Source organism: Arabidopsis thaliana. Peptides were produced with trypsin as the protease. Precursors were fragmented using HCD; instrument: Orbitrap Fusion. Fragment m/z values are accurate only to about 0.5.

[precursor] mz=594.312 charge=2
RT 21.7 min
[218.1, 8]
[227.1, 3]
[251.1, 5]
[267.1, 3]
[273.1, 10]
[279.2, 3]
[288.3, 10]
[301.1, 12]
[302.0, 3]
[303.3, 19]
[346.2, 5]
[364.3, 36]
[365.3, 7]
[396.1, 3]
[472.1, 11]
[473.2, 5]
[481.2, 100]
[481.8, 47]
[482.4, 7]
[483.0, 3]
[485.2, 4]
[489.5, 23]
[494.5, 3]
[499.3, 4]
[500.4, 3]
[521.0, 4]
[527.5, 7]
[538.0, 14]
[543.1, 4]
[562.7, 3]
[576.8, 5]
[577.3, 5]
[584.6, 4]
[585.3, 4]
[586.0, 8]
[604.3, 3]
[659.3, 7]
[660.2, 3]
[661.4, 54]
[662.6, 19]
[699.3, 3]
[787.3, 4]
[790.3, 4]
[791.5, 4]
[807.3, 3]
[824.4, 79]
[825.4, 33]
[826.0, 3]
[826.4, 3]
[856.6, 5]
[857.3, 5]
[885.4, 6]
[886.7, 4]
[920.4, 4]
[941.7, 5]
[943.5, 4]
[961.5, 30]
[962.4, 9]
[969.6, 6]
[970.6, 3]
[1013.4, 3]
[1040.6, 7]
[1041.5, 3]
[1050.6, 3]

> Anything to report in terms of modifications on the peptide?
Nope.

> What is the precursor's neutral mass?
1186.609 Da, from (m/z − 1.00728) × 2.

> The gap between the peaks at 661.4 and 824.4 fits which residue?
They sit 163.0 apart, and that matches tyrosine (Y) (residue mass 163.1).

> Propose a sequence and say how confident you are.
LIHYGDGEKR (confidence 99%)

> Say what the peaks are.
y2 +KR at 303.3, y4 +GE at 489.5, y5 +D at 604.3, y6 +G at 661.4, y7 +Y at 824.4, y8 +H at 961.5, y8^2 at 481.2, y9^2 +I at 538.0, b2 +LI at 227.1, b3 +H at 364.3, b8 at 885.4, y8-18 at 943.5, b3-18 at 346.2, a4 at 499.3, b3 13C at 365.3, y6 13C at 662.6, y7 13C at 825.4, y8 13C at 962.4

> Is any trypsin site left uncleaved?
n = 1; after K9.

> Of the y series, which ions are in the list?
y2, y4, y5, y6, y7, y8 and y9.